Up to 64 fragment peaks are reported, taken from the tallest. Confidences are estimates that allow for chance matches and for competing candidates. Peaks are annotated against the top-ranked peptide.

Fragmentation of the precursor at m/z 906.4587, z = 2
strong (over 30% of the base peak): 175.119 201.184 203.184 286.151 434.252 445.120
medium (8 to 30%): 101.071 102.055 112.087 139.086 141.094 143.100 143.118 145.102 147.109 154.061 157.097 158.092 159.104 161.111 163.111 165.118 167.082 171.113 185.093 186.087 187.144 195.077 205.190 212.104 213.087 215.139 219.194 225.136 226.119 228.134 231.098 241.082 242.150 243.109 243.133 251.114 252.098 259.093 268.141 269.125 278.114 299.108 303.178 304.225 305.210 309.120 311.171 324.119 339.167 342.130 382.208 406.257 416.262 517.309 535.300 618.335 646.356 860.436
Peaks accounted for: 175.119 = y1, 303.178 = y2, 416.262 = y3, 517.309 = y4, 646.356 = y5, 434.252 = b1, 535.300 = b2, 158.092 = y1-NH3, 286.151 = y2-NH3, 618.335 = b3-CH4SO, 860.436 = b6-CH4SO, 406.257 = a1, 228.134 = internal GGL, 243.109 = internal QGG, 101.071 = imm. Q, 102.055 = imm. E, 112.087 = imm. R-NH3, 305.210 = cleaved tag
Best match: [iTRAQ8plex]-ETM[Oxidation]QGGLEETLQR
Chance of being right: 99%
Mods: an iTRAQ 8-plex tag on the N-terminus and oxidation on M3; Calculated mass: 1810.9038 Da; Bond coverage: 7 of 12; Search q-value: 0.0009; Neutral mass: 1810.903 Da; Residues the ladder does not order: M3-E8

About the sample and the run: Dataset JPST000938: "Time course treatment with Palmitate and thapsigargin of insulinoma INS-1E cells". Sample source (organism): Rattus rattus. Experimental condition: material: INS-1E insulinoma cells; strain: INS-1E. Proteolysis was carried out with trypsin. These are HCD spectra acquired on LTQ Orbitrap Velos.